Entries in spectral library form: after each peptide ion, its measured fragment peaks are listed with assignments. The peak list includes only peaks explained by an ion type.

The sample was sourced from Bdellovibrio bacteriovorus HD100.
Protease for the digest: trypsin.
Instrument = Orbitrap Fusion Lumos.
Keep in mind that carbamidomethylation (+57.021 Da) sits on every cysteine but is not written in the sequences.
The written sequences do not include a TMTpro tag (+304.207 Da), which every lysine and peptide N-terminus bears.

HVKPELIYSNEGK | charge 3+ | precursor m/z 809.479
305.214 335 cleaved tag
340.185 82 internal-PEL
414.276 172 a_1
442.273 735 b_1
451.319 208 y_1
487.325 999 b_3++
508.341 738 y_2
513.346 106 a_2
532.377 86 internal-VK
541.342 607 b_2
600.373 722 b_5++
619.374 126 y_3-H2O
637.382 312 y_3
656.915 996 b_6++
713.457 711 b_7++
751.426 389 y_4
794.992 258 b_8++
795.487 406 b_8++ isotope
803.809 232 prec-NH3+++
838.456 756 y_5
943.548 140 y_11++
944.050 238 y_11++ isotope
960.048 120 b_11++
973.644 362 b_3
993.082 138 y_12++
1001.520 715 y_6
1114.606 194 y_7
1227.689 139 y_8
1425.910 86 b_7
1453.785 530 y_10
Confidence: 99%

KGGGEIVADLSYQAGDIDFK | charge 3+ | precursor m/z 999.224
305.216 50 cleaved tag
451.320 311 y_1
519.315 271 b_5++
575.857 355 b_6++
598.388 363 y_2
625.392 403 b_7++
660.911 245 b_8++
713.416 280 y_3
718.424 999 b_9++
737.521 81 b_1
774.964 320 b_10++
809.477 319 y_4-NH3
818.482 263 b_11++
826.499 173 y_4
891.005 100 b_12-H2O++
900.019 64 b_12++
941.528 65 y_5
964.047 150 b_13++
1037.624 63 b_5
1069.587 266 y_7
1150.700 48 b_6
1179.639 30 y_8-H2O
1180.622 75 y_8-NH3
1197.645 88 y_8
1249.779 83 b_7
1320.810 66 b_8
1360.718 53 y_9
1435.842 90 b_9
1447.746 79 y_10
1548.933 33 b_10
1728.885 30 y_13-H2O
Confidence: 99%

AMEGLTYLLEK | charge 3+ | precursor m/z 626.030
136.075 755 Imm-Y
237.123 76 internal-TY-CO
265.118 59 internal-TY
305.214 82 cleaved tag
376.251 144 b_1
451.319 769 y_1
507.291 203 b_2
562.350 133 y_2-H2O
580.362 999 y_2
636.333 312 b_3
693.355 686 b_4
693.445 632 y_3
778.443 70 a_5
788.430 16 b_5-H2O
806.439 369 b_5
806.531 127 y_4
889.475 792 b_6-H2O
907.485 468 b_6
969.593 24 y_5
1042.555 30 a_7
1052.537 111 b_7-H2O
1070.547 131 b_7
1183.635 28 b_8
Confidence: 99%

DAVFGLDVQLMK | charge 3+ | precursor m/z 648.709
120.080 154 Imm-F
205.097 44 internal-FG
215.102 80 internal-DV
228.134 65 internal-VQ
229.118 32 internal-LD
286.139 152 internal-GLD
291.684 23 y_2++
305.213 56 cleaved tag
318.180 31 internal-AVF
343.160 35 internal-DVQ
420.240 119 b_1
433.207 279 internal-FGLD
451.319 632 y_1
491.277 263 b_2
562.350 91 a_3
582.359 855 y_2
590.345 999 b_3
695.443 473 y_3
709.420 47 a_4
737.414 396 b_4
794.435 689 b_5
805.485 30 y_4-H2O
806.476 121 y_4-NH3
823.501 165 y_4
922.569 20 y_5
1022.545 672 b_7
1121.614 116 b_8
1249.676 31 b_9
Confidence: 99%

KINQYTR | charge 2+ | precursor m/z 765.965
305.214 103 cleaved tag
439.231 52 y_3
546.855 177 b_4++
567.285 91 y_4
628.385 118 b_5++
664.303 92 y_5-NH3
678.909 135 b_6++
681.330 154 y_5
737.520 213 b_1
756.961 125 prec-H2O++
757.452 999 prec-NH3++
794.415 167 y_6
850.600 82 b_2
1092.697 58 b_4
1255.764 65 b_5
Confidence: 99%

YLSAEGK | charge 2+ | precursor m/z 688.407
305.214 377 cleaved tag
440.283 372 a_1
451.321 241 y_1
468.277 999 b_1
508.341 733 y_2
553.365 88 a_2
581.361 592 b_2
619.376 59 y_3-H2O
637.383 422 y_3
668.394 369 b_3
679.397 80 prec-H2O++
708.423 350 y_4
711.438 84 a_4
721.418 74 b_4-H2O
739.429 357 b_4
795.452 623 y_5
840.482 78 a_5
868.472 573 b_5
908.535 610 y_6
925.496 113 b_6
Confidence: 99%